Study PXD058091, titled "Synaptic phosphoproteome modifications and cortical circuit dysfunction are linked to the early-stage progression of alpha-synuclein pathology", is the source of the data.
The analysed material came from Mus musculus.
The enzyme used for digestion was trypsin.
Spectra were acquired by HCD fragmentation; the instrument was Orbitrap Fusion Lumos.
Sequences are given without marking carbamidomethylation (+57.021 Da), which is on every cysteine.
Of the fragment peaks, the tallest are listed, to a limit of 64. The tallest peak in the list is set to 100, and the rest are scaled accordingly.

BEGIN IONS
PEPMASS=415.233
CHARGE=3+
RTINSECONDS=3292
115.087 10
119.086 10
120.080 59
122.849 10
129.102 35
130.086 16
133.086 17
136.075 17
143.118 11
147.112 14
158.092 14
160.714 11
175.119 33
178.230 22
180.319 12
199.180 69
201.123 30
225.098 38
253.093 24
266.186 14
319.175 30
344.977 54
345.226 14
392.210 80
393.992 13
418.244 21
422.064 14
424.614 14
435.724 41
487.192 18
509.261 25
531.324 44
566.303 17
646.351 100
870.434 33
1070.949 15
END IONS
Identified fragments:
175.119	y1+
319.175	y3+
418.244	y4+
531.324	y5+
646.351	y6+
392.210	y7++
870.434	y8+
435.724	y8++
509.261	y9++
158.092	y1-NH3+
199.180	a2+
225.098	int SH
253.093	int HD
487.192	int FSHD
120.080	Imm-F
Possible peptides:
* LLFSHDLVSGR [very strong, 99%]
Monoisotopic mass: 1242.6721 Da
Intensity explained: 63%
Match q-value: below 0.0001
Measured neutral mass: 1242.677 Da
Order taken from the database: S9-G10